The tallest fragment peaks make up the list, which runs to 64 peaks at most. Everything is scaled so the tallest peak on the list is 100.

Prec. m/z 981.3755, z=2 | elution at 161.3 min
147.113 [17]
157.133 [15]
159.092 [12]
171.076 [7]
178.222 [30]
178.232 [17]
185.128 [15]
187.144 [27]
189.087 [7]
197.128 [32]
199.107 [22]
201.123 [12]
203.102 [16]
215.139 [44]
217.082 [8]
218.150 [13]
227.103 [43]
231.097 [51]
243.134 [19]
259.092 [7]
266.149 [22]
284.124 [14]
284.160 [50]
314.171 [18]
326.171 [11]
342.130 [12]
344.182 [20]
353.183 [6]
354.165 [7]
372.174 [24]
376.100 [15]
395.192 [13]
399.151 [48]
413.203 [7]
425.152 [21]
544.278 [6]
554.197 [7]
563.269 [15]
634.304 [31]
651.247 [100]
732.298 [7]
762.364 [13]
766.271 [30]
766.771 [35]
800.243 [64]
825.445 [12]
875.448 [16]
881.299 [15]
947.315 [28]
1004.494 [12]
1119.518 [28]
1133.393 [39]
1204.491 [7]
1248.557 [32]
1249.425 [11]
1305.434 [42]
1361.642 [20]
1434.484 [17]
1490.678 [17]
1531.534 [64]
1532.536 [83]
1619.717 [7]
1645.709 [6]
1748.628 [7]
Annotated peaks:
147.113: y1
425.152: y3
554.197: y4
651.247: y5
800.243: y6
947.315: y7
1133.393: y8
1305.434: y10
1434.484: y11
1531.534: y12
766.271: y12^2
215.139: b2
197.128: b2-H2O
284.160: b3-H2O
413.203: b4-H2O
187.144: a2
171.076: int(TS-H2O)
189.087: int(TS)
199.107: int(EP-CO)
217.082: int(SE)
227.103: int(EP)
284.124: int(PEG)
376.100: int(C[Methylthio]PE)
399.151: int(PEGD)
732.298: int(PEGDWF)
159.092: Imm-W
766.771: y12^2 13C
1532.536: y12 13C
Top candidate: LTSEPEGDWFC[Methylthio]PEC[Methylthio]EK (99%)
Formula: C83H120N18O29S4
Calculated monoisotopic mass: 1960.7351 Da
Matched intensity: 61%
Bond coverage: 11 of 15
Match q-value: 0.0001
Species: Mus musculus
Neutral mass: 1960.736 Da
Order taken from the database: L1-T2, S3-E4, G7-D8, C14-E15

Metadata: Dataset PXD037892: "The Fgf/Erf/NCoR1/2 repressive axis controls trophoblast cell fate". The sample comes from Mus musculus. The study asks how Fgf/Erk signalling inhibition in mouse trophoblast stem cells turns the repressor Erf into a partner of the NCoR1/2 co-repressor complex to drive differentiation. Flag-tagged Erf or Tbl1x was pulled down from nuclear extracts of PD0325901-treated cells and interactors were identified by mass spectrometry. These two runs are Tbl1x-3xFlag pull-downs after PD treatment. Recorded for this sample: strain: TSGFP trophoblast stem cell line; material: trophoblast stem cells; genotype: Tbl1x-3xFlag overexpression; treatment: PD0325901; dose: 3 µM; extract: anti-FLAG co-immunoprecipitation of nuclear extract, on-bead digest; method: Orbitrap Fusion Lumos. Proteins were proteolysed with trypsin. For these spectra the fragmentation method was HCD.